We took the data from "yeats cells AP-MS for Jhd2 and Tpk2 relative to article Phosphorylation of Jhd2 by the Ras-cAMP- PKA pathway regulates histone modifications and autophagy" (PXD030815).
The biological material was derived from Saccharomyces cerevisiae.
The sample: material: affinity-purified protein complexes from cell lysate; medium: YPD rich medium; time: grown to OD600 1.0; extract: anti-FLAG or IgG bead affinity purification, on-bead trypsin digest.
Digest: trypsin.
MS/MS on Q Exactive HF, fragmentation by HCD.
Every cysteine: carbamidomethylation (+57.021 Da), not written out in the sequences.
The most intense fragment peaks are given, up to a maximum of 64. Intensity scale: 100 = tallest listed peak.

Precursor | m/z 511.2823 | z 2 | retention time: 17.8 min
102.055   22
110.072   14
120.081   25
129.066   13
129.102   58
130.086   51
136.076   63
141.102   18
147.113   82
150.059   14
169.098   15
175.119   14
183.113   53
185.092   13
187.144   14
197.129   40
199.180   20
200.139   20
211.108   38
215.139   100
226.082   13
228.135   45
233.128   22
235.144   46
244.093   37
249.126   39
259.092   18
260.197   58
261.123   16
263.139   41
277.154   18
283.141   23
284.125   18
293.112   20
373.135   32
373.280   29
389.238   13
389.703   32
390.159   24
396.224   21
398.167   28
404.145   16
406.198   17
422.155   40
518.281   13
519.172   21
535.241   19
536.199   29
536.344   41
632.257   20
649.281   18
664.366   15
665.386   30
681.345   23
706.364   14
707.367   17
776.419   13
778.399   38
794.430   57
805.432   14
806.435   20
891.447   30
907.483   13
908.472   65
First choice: LNEEYLIK
Match probability: 0.99
PTMs: none
Molecular formula: C47H76N10O15
Error: +0.9 ppm
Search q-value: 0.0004
Protein: Acetyl-CoA carboxylase (ACC1, Q00955)
Species: Saccharomyces cerevisiae
Residues whose order the peaks leave open: none
What each peak is:
* 102.055 = immonium E
* 129.102 = y1-H2O
* 130.086 = y1-NH3
* 136.076 = immonium Y
* 147.113 = y1
* 200.139 = a2
* 211.108 = b2-NH3
* 228.135 = b2
* 260.197 = y2
* 373.135 = internal NEE
* 373.280 = y3
* 404.145 = internal EEY-H2O
* 406.198 = internal EYL
* 422.155 = internal EEY
* 535.241 = internal EEYL
* 536.199 = internal NEEY
* 536.344 = y4
* 632.257 = b5-NH3
* 649.281 = b5
* 665.386 = y5
* 776.419 = y6-H2O
* 794.430 = y6
* 891.447 = y7-NH3
* 908.472 = y7
Probable second peptide in the scan: EIPYELEK (2+, m/z 510.76): y3 389.238, y4 518.281, y5 681.345, y6 778.399